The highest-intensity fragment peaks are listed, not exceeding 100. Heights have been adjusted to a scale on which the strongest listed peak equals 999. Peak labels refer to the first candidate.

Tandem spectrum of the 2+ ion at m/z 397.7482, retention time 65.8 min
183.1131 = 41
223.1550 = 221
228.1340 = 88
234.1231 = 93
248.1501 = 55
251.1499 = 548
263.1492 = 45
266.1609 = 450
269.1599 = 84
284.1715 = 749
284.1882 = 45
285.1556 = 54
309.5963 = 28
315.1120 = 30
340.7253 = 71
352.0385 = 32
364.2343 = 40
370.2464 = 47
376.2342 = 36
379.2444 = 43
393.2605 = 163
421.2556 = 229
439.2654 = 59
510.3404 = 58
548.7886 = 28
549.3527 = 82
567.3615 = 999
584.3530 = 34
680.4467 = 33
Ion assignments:
223.1550  IH-CO internal
228.1340  b3+
251.1499  IH internal
266.1609  y2-H2O+
284.1715  y2+
285.1556  b4+
340.7253  y6++
364.2343  IIH internal
379.2444  y3-H2O+
421.2556  GIIH internal
510.3404  y4+
567.3615  y5+
680.4467  y6+
Plausible peptides:
1. GGIGIIHK, probability 98%
Calculated mass: 793.4810 Da; Precursor mass error: +1.0 ppm; Matched intensity: 80%; Cleavages seen: 4 of 7; Protein match: Inosine-5'-monophosphate dehydrogenase (guaB, Q8KCW4); Residues: 65-72; Protein's organism: Chlorobaculum tepidum; Cleavage: one end was not made by the enzyme; Residues the ladder does not order: H7-K8

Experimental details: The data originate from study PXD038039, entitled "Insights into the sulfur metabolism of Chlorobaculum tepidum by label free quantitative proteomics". Organism of origin: Chlorobaculum tepidum TLS. Experimental condition: material: whole cell lysate; time: 40 hours post incubation. Peptides were generated by digestion with trypsin. For these spectra the fragmentation method was HCD.